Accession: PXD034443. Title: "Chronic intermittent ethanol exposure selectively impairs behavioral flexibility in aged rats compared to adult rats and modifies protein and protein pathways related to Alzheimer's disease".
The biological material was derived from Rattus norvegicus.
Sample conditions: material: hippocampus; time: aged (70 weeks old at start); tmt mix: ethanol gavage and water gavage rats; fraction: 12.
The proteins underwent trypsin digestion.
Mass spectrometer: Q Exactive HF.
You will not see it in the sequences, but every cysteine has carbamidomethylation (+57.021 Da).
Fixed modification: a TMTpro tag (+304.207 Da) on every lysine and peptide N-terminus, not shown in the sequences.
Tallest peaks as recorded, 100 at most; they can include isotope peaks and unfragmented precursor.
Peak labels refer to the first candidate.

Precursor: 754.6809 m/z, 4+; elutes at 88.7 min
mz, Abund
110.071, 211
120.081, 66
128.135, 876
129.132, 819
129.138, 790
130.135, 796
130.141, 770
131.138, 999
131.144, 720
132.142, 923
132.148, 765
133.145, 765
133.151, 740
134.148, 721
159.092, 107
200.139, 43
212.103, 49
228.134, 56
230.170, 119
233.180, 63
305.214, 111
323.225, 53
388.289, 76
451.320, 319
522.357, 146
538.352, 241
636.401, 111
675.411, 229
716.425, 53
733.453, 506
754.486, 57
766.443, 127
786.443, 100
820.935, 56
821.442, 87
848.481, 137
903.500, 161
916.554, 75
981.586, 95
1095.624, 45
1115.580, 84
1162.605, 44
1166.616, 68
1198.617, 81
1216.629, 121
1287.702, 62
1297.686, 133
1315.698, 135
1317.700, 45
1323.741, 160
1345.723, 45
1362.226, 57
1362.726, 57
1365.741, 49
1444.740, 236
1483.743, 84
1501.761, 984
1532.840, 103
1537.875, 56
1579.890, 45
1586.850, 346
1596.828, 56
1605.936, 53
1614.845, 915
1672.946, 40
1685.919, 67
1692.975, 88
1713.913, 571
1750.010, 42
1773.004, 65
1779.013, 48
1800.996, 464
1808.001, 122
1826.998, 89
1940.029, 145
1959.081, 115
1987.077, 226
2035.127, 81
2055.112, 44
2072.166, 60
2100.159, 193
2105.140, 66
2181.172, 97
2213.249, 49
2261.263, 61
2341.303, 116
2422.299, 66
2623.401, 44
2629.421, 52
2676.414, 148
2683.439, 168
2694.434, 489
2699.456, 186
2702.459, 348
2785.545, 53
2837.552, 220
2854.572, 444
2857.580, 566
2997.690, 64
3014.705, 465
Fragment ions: -
Interpretation: unassigned
Precursor neutral mass: 3014.694 Da